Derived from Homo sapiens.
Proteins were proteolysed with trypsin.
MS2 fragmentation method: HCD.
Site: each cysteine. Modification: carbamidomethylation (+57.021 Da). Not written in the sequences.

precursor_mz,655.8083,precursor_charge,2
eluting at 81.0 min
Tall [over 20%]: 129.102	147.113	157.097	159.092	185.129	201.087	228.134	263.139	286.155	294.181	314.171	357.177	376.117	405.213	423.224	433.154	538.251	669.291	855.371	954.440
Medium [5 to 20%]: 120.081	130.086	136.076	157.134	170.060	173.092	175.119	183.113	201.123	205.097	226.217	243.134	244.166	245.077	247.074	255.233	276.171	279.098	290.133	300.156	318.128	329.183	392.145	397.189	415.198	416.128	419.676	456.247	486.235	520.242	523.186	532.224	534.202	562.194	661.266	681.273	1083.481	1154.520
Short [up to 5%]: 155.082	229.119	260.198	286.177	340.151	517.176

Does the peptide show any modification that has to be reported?
Yes, this peptide carries carbamylation on the N-terminus.

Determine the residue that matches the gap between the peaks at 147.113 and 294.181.
Difference 147.068, in line with phenylalanine (F) (residue mass 147.068).

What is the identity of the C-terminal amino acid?
It is lysine (K).

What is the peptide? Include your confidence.
[+43.0058]-LAEVWMDEFK
Estimated probability: 0.99
Not ruled out: none close

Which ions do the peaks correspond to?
{"y1": 147.11, "y2": 294.18, "y3": 423.22, "y4": 538.25, "y5": 669.29, "y6": 855.37, "y7": 954.44, "y8": 1083.48, "y9": 1154.52, "b1": 157.10, "b2": 228.13, "b3": 357.18, "b4": 456.25, "y1-17": 130.09, "y2-18": 276.17, "y3-18": 405.21, "y4-18": 520.24, "y6-17^2+": 419.68, "a1": 129.10, "a3": 329.18, "int(AE-28)": 173.09, "int(AE)": 201.09, "int(EV-28)": 201.12, "int(EV)": 229.12, "int(DE)": 245.08, "int(MD)": 247.07, "int(VW)": 286.16, "int(WM-28)": 290.13, "int(AEV)": 300.16, "int(WM)": 318.13, "int(MDE)": 376.12, "int(DEF)": 392.15, "int(EVW-18)": 397.19, "int(EVW)": 415.20, "int(WMD)": 433.15, "int(AEVW)": 486.24, "int(MDEF)": 523.19, "int(VWMD)": 532.22, "int(WMDE)": 562.19, "Imm-F": 120.08, "Imm-W": 159.09}

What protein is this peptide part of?
Polypeptide N-acetylgalactosaminyltransferase 1 (GALNT1, Q10472), residues 369 to 378; it is shared, with other genes numbering 1.

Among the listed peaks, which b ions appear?
b1, b2, b3 and b4.

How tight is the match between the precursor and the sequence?
The calculated value is m/z 655.8079, and the resulting error is +0.6 ppm.

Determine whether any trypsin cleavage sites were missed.
Zero missed sites.